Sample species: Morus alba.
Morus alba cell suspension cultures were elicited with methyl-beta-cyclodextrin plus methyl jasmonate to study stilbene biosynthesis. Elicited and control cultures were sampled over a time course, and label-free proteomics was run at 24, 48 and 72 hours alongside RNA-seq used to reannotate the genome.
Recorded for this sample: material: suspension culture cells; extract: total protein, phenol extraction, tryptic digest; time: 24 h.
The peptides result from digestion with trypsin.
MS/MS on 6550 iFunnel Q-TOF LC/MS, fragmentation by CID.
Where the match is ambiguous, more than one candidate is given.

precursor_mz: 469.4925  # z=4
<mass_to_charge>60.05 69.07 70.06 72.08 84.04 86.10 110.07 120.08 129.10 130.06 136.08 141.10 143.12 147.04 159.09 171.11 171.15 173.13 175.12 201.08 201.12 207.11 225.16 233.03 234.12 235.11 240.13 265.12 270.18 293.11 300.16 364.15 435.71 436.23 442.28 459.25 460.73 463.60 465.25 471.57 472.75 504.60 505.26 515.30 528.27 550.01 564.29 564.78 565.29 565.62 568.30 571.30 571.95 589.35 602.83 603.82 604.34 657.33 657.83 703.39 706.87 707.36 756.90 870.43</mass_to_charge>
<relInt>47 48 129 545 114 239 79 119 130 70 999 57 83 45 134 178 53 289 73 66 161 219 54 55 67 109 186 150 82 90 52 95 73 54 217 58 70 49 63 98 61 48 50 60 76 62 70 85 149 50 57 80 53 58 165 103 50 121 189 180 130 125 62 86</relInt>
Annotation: 175.12 y1+, 459.25 y3+, 870.43 y6+, 435.71 y6++, 564.29 y8++, 657.33 y9++, 706.87 y10++, 471.57 y10+++, 504.60 y11+++, 528.27 y12+++, 571.30 y13+++, 293.11 b2+, 364.15 b3+, 265.12 a2+, 143.12 int AV-CO, 171.11 int AV, 270.18 int AVV, 300.16 int EAV, 70.06 immonium P, 72.08 immonium V, 110.07 immonium H, 120.08 immonium F, 136.08 immonium Y, 159.09 immonium W, 657.83 y9++ isotope
Likeliest peptide: YEAVVWEKPWQHFR [almost certain, 99%]
Elemental formula: C91H123N23O21; Monoisotopic mass: 1873.9264 Da; Explained intensity: 50%; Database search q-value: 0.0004; Observed mass: 1873.941 Da; Residues the ladder does not order: E7-K8, P9-Q11, H12-F13